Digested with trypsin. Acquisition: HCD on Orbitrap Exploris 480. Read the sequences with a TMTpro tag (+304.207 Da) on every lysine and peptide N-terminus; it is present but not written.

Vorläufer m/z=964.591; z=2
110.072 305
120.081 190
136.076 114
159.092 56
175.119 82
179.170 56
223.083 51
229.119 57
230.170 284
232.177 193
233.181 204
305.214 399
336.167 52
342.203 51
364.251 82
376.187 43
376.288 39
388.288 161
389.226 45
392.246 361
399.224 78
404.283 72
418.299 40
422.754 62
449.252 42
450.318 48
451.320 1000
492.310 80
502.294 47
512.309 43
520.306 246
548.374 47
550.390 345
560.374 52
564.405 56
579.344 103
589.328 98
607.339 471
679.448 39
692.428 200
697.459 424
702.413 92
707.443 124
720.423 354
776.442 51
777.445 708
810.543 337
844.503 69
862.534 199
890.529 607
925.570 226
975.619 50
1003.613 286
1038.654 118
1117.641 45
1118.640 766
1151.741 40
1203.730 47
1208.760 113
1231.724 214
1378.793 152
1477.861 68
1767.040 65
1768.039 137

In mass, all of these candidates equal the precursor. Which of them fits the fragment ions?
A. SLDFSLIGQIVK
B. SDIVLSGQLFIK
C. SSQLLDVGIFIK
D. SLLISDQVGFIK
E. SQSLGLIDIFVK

Option E. b and y ions with a match: 5 for A, 4 for B, 7 for C, 4 for D and 19 for E.

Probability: 99%
Matched peaks: 451.320 -> y1, 1118.640 -> b8, 777.445 -> b5, 890.529 -> b6, 607.339 -> b3, 697.459 -> y3, 305.214 -> whole tag, 392.246 -> b1, 720.423 -> b4, 550.390 -> y2, 810.543 -> y4, 1003.613 -> b7, 520.306 -> b2, 925.570 -> y5, 1231.724 -> b9, 692.428 -> a4, 862.534 -> a6, 120.081 -> imm. F, 1378.793 -> b10, 1038.654 -> y6, 1208.760 -> y8, 579.344 -> a3, 589.328 -> b3-H2O, 702.413 -> b4-H2O, 364.251 -> a1, 492.310 -> a2, 399.224 -> int(GLID), 1477.861 -> b11, 229.119 -> int(ID), 342.203 -> int(LID), 975.619 -> a7, 1203.730 -> a9, 502.294 -> b2-H2O, 376.187 -> int(DIF), 1151.741 -> y7, 679.448 -> y3-H2O